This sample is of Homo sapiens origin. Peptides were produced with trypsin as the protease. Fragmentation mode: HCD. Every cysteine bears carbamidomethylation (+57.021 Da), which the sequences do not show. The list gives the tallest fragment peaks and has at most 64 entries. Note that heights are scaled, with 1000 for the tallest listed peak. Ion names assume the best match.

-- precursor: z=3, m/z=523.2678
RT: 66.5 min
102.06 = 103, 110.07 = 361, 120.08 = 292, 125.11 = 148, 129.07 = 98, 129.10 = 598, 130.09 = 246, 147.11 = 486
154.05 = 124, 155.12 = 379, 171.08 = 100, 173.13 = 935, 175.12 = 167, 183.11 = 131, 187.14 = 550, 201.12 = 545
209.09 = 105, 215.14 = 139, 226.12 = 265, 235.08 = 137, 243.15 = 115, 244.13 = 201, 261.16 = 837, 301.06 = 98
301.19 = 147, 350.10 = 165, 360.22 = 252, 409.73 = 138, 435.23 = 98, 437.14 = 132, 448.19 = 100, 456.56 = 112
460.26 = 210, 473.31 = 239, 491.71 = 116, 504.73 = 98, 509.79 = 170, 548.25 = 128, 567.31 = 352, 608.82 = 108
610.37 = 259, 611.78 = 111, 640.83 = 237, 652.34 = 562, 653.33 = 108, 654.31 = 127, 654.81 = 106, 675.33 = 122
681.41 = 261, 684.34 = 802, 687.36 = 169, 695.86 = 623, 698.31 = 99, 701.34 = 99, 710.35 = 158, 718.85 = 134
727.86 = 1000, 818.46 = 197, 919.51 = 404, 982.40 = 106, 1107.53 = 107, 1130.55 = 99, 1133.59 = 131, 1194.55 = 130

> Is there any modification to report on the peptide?
Yes. What should be reported: oxidation on M4.

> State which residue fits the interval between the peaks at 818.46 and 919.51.
The separation is 101.05, consistent with threonine (T) at residue mass 101.05.

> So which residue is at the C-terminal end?
K, lysine.

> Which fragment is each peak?
727.86 y(13)^2+ | 173.13 a(2) | 261.16 y(2) | 684.34 y(12)^2+ | 695.86 y(13)-CH4SO^2+ | 129.10 y(1)-H2O | 652.34 y(12)-CH4SO^2+ | 201.12 b(2) | 147.11 y(1) | 919.51 y(8) | 110.07 imm(H) | 567.31 y(10)^2+ | 681.41 y(6) | 610.37 y(5) | 360.22 y(3) | 130.09 y(1)-NH3 | 473.31 y(4) | 640.83 y(11)^2+ | 460.26 y(8)^2+ | 244.13 y(2)-NH3 | 818.46 y(7) | 509.79 y(9)^2+ | 350.10 SM[Oxidation]D internal | 409.73 y(7)^2+ | 235.08 SM[Oxidation] internal | 718.85 y(13)-H2O^2+ | 437.14 SSM[Oxidation]D internal | 183.11 b(2)-H2O | 1133.59 y(10) | 548.25 b(10)^2+ | 675.33 y(12)-H2O^2+ | 243.15 y(2)-H2O | 456.56 y(12)^3+ | 608.82 y(11)-CH4SO^2+

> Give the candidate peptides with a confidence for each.
  LSSM[Oxidation]DVTHAHLVNK 0.99